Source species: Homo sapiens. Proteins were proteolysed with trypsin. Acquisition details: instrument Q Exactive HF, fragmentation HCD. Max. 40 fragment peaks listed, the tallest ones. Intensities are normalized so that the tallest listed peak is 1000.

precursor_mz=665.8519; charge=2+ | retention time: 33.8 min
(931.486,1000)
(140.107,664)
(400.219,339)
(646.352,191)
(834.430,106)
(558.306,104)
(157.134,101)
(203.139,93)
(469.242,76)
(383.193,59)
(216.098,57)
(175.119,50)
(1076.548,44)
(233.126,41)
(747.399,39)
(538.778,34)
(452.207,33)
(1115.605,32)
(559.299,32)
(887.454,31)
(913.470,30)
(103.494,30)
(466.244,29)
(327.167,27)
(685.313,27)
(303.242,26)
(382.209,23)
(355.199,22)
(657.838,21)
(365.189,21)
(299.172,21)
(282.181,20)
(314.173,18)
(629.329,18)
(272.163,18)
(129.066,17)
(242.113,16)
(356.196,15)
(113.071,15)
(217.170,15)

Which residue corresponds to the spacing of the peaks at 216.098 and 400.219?
They sit 184.121 apart, and that matches lysine (K) with propionylation (residue mass 184.121).

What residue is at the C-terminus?
That is arginine (R).

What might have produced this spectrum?
TNK[+56.0262]PSTPTTATR
Match confidence: 90%

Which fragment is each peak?
y1 175.119, b2 216.098, K[+56.0262]P internal 282.181, NK[+56.0262] internal 299.172, b3-H2O 382.209, b3-NH3 383.193, b3 400.219, y9²⁺ 466.244, y10²⁺ 558.306, y6-NH3 629.329, y6 646.352, y7 747.399, y8 834.430, y9-H2O 913.470, y9 931.486, y10 1115.605

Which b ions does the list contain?
b2 and b3.

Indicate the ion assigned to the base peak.
m/z 931.486 is identified as y9, representing the last 9 residues (PSTPTTATR), charge 1+.

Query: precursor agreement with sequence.
The deviation from the calculated m/z of 665.8517 is +0.3 ppm.

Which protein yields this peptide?
Spastin (SPAST, Q9UBP0), residues 298 to 309.